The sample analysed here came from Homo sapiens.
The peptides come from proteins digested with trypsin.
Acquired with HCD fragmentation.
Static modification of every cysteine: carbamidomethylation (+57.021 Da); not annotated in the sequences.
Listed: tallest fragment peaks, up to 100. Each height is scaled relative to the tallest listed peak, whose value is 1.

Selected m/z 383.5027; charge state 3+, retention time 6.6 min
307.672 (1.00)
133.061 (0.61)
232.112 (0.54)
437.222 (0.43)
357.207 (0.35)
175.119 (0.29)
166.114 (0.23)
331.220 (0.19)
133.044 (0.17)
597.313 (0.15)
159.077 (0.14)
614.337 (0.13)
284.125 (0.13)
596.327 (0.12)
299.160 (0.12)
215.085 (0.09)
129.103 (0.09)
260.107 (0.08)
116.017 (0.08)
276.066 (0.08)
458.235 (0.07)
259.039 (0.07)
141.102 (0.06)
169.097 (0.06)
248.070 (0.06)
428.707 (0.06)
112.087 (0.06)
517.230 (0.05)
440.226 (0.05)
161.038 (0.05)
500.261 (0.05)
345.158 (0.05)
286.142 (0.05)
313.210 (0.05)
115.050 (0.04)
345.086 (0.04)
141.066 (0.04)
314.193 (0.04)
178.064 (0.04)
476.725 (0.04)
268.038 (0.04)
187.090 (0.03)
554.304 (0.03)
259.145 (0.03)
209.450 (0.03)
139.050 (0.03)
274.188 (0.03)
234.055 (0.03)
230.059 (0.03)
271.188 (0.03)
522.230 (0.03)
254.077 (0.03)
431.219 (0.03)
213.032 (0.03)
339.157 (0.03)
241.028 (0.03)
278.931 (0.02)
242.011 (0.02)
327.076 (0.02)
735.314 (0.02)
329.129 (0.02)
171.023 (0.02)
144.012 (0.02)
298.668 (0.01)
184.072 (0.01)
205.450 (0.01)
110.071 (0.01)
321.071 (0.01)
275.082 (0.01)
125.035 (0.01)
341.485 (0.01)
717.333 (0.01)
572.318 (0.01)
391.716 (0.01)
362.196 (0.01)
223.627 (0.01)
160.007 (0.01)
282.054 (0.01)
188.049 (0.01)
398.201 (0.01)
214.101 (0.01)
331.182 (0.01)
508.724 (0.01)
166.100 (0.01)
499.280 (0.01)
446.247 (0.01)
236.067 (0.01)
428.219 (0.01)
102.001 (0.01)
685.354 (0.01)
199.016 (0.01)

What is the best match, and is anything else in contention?
1. DCCVPADRR, probability 99%

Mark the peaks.
immonium R-NH3 112.09 | immonium C(cam) 133.04 | int PA-CO 141.10 | y_2++ 166.11 | int PA 169.10 | y_1 175.12 | y_3++ 223.63 | int CV-CO 232.11 | a_2 248.07 | y_4++ 259.15 | int CV 260.11 | b_2 276.07 | int PAD 284.13 | y_5-H2O++ 298.67 | y_5-NH3++ 299.16 | y_5++ 307.67 | y_2-H2O 313.21 | y_2-NH3 314.19 | int CC 321.07 | y_2 331.22 | y_8+++ 345.16 | y_6++ 357.21 | y_7-H2O++ 428.22 | y_7-NH3++ 428.71 | y_7++ 437.22 | int PADR 440.23 | y_3 446.25 | y_4-NH3 500.26 | y_8-NH3++ 508.72 | y_5-H2O 596.33 | y_5-NH3 597.31 | y_5 614.34